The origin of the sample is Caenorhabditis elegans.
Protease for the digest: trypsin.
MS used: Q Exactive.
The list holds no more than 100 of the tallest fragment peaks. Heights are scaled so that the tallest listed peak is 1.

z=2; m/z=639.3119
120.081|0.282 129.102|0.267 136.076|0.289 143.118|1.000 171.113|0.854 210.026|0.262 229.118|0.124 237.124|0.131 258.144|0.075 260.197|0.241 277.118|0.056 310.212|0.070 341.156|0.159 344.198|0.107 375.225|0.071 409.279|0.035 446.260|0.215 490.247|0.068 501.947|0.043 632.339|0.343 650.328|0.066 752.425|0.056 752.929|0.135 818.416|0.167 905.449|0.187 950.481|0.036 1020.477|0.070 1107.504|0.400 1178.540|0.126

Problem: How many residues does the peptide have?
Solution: Residues: 11.

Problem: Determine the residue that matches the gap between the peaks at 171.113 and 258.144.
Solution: The gap comes to 87.031. The residue that fits is serine (S), residue mass 87.032.

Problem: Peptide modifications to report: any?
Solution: Negative.

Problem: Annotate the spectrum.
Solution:
- y2 +LK, 260.197
- y3 +D, 375.225
- y4 +A, 446.260
- y5 +W, 632.339
- y6 +W, 818.416
- y7 +S, 905.449
- y8 +D, 1020.477
- y9 +S, 1107.504
- y10 +A, 1178.540
- b2 +VA, 171.113
- b3 +S, 258.144
- y1-H2O, 129.102
- a2, 143.118
- int(DL), 229.118

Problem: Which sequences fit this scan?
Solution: {"VASDSWWADLK": "99%"}

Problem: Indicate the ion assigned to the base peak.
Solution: The identity of the m/z 143.118 peak is a2: the first 2 residues (VA), charge 1+, minus CO.

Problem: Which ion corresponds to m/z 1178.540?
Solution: m/z 1178.540 is due to y10, that is, the last 10 residues (ASDSWWADLK), charge 1+.

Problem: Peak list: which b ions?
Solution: b2 and b3.